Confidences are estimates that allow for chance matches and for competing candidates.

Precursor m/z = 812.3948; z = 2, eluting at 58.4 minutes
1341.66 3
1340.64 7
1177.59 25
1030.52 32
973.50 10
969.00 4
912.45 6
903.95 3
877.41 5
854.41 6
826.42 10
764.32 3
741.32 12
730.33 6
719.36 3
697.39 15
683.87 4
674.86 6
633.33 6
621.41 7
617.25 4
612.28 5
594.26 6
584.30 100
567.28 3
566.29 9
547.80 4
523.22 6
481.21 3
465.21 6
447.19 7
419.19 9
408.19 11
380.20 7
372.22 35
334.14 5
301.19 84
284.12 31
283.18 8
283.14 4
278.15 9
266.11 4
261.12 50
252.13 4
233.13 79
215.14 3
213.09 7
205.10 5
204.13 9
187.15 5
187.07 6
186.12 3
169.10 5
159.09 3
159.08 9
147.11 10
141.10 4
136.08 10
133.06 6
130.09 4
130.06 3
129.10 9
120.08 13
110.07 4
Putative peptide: DAPYFGFEIPDAPGK
Probability: 99%
Modified residues: none
Molecular formula: C77H106N16O23
Matched intensity: 81%
Bonds covered: 11 of 14
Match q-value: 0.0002
Observed mass: 1622.775 Da
Stretches of unproven order: D1-A2, F7-E8, P10-D11
What each peak is: {"120.08": "F immonium", "129.10": "y1-H2O", "130.09": "y1-NH3", "136.08": "Y immonium", "141.10": "int AP-CO", "147.11": "y1", "159.08": "a2", "169.10": "int AP", "186.12": "y2-H2O", "187.07": "b2", "204.13": "y2", "205.10": "int FG", "213.09": "int PD", "233.13": "int PY-CO", "261.12": "int PY", "266.11": "b3-H2O", "283.18": "y3-H2O", "284.12": "b3", "301.19": "y3", "334.14": "int GFE", "372.22": "y4", "408.19": "int PYF", "419.19": "a4", "447.19": "b4", "465.21": "int PYFG", "481.21": "int FGFE", "567.28": "y6-NH3", "584.30": "y6", "594.26": "b5", "697.39": "y7", "719.36": "y13(2+)", "741.32": "int PYFGFE", "973.50": "y9", "1030.52": "y10", "1177.59": "y11"}

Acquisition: The protease here was trypsin. The instrument was Q Exactive, and the fragmentation method was HCD.